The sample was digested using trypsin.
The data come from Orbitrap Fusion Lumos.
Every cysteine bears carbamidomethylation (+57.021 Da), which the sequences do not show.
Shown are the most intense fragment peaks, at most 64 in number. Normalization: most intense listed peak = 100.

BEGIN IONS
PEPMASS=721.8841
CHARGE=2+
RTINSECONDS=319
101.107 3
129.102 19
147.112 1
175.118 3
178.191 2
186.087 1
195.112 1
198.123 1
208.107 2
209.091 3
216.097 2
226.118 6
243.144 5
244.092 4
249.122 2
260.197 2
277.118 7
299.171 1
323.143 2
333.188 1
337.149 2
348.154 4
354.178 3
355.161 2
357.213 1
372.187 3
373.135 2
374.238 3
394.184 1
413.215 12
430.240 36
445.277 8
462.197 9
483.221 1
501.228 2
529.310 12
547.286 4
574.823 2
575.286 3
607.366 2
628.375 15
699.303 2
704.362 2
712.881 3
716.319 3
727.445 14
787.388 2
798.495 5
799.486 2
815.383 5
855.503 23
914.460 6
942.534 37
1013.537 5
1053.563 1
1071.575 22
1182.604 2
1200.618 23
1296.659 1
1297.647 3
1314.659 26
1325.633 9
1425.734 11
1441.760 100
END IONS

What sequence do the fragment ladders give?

The neutral mass is 1441.754 Da for the 2+ precursor at m/z 721.8841.

y ions in order from the C-terminus, measured from water plus a proton (19.018):
y1 175.118: +156.100 = R
y3 333.188: +158.070 = perhaps A + S, or G + T (order unknown)
y4 430.240: +97.052 = P
y5 529.310: +99.070 = V
y6 628.375: +99.065 = V
y7 727.445: +99.070 = V
y(n) 855.503: +128.058 = perhaps Q, or A + G (order unknown)
y(n) 942.534: +87.031 = S
y(n) 1071.575: +129.041 = E
y(n) 1200.618: +129.043 = E
y(n) 1314.659: +114.041 = N
Whole peptide (MH+) minus the last y ion: 128.10 = K

b series (read from the N-terminus; start 1.007, a proton):
b2 243.144: +242.137 = perhaps E + L/I, or K + N (order unknown)
b3 372.187: +129.043 = E
b4 501.228: +129.041 = E
b(n) 716.319: +215.091 = perhaps N + T, or Q + S (order unknown)
b(n) 815.383: +99.064 = V
b(n) 914.460: +99.077 = V

Combined: KNEES(128.058 Da)VVVP(158.070 Da)R. These steps give only the mass of each gap.

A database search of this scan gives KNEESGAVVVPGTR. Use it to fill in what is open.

128.058: GA, 128.059 by calculation
158.070: GT, 158.069 by calculation
Total: 1441.753 Da calculated, 1441.754 Da from the precursor.

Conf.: 0.99
Peak assignments:
942.534	y10
430.240	y4
1314.659	y13
855.503	y9
1200.618	y12
1071.575	y11
628.375	y6
727.445	y7
529.310	y5
413.215	y4-NH3
914.460	b9
226.118	b2-NH3
815.383	b8
243.144	b2
244.092	int(NE)
175.118	y1
354.178	b3-H2O
712.881	prec-H2O++
716.319	b7
101.107	a1
372.187	b3
373.135	int(NEE)
501.228	b4
1182.604	y12-H2O
355.161	b3-NH3
216.097	int(SGA)
787.388	a8
1053.563	y11-H2O
1296.659	y13-H2O
333.188	y3
483.221	b4-H2O